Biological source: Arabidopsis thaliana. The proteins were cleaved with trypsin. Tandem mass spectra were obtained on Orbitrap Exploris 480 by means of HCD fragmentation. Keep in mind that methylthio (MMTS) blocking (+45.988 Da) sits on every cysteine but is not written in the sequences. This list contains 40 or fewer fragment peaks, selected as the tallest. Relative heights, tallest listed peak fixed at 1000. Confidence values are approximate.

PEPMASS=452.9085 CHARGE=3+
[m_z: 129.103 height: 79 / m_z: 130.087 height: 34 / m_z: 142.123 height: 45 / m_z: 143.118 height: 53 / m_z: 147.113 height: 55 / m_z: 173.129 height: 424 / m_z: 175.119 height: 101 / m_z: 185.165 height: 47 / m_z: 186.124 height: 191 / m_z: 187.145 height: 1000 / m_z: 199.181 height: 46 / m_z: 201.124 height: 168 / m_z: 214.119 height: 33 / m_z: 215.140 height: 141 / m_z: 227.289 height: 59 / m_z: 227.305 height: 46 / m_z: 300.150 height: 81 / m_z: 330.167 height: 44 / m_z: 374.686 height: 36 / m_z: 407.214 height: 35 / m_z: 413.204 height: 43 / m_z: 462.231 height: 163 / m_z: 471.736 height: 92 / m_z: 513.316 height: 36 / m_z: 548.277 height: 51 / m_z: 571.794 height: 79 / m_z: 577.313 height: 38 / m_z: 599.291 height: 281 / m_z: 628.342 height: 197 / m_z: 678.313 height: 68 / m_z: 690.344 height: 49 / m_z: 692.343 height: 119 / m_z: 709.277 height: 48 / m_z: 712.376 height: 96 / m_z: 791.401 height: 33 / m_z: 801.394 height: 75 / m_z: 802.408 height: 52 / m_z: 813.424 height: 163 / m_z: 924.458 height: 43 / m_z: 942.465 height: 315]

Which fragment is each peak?
175.119  y1
462.231  y4
599.291  y5
300.150  y5++
712.376  y6
813.424  y7
407.214  y7++
942.465  y8
471.736  y8++
571.794  y10++
628.342  y11++
215.140  b2
924.458  y8-H2O
187.145  a2
173.129  internal TV-CO
201.124  internal TV
330.167  internal TVE

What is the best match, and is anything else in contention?
TITVETIHSAER, near certain

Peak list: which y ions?
y1, y4, y5, y6, y7, y8, y10 and y11.